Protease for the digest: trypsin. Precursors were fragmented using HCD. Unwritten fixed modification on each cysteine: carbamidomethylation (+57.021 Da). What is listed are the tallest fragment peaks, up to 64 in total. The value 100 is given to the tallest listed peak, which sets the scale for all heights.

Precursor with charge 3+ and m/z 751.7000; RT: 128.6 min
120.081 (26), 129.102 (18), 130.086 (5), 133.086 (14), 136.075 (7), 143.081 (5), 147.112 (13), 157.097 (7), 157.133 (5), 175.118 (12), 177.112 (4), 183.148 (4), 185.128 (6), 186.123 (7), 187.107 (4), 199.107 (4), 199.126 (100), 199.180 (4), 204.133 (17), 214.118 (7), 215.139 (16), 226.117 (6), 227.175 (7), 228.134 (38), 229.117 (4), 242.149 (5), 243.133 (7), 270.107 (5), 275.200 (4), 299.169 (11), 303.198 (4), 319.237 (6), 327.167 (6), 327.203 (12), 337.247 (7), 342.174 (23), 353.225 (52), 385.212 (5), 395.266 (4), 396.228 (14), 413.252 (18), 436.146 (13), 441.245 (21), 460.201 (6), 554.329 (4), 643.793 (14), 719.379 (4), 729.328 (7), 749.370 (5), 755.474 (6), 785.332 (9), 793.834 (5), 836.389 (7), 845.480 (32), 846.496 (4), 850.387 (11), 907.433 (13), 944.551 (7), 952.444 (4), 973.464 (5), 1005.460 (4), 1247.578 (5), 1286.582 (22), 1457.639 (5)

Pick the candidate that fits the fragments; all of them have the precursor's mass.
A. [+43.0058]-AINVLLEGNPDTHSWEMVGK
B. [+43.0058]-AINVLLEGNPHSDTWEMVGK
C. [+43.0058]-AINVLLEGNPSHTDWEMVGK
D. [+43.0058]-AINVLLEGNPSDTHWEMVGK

A, sequence [+43.0058]-AINVLLEGNPDTHSWEMVGK.

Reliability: secure, 99%
Annotated peaks: y1+ 147.112, y2+ 204.133, y3+ 303.198, y6+ 749.370, y7+ 836.389, y8+ 973.464, y11+ 1286.582, y11++ 643.793, y13+ 1457.639, y13++ 729.328, y14++ 793.834, y15++ 850.387, b2+ 228.134, b3+ 342.174, b4+ 441.245, b5+ 554.329, y1-H2O+ 129.102, y1-NH3+ 130.086, y2-H2O+ 186.123, y2-NH3+ 187.107, y14-NH3++ 785.332, a4+ 413.252, int INV 327.203